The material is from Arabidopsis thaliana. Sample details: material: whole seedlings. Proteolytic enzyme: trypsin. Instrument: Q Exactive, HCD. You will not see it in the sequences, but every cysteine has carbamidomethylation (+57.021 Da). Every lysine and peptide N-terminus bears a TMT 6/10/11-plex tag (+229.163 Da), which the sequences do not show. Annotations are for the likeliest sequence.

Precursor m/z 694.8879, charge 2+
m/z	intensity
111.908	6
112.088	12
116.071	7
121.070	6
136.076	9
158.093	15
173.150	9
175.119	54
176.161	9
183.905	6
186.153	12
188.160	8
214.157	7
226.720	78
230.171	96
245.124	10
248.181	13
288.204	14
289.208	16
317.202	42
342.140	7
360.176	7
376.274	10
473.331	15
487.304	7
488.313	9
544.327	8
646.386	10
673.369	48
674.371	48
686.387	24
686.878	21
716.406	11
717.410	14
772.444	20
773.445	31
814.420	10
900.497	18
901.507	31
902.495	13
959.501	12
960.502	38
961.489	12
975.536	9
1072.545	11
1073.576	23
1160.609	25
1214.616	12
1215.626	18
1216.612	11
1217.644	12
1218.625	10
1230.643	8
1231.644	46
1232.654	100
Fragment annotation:
112.088 immonium R-NH3
158.093 y1-NH3
175.119 y1
230.171 tag ion
245.124 y2-NH3
289.208 a1
317.202 b1
487.304 b3
544.327 b4
673.369 b5
686.387 precursor-NH3++
686.878 precursor-NH3++ M+1
716.406 y6
772.444 b6
900.497 b7
902.495 y8
959.501 y9
1072.545 y10
ID: SLGGEVQLNSR (probable)
Molecular formula: C55[13C]4H102N17[15N]O20; Calculated monoisotopic mass: 1387.7622 Da; Error: -0.7 ppm; Matched intensity: 39%; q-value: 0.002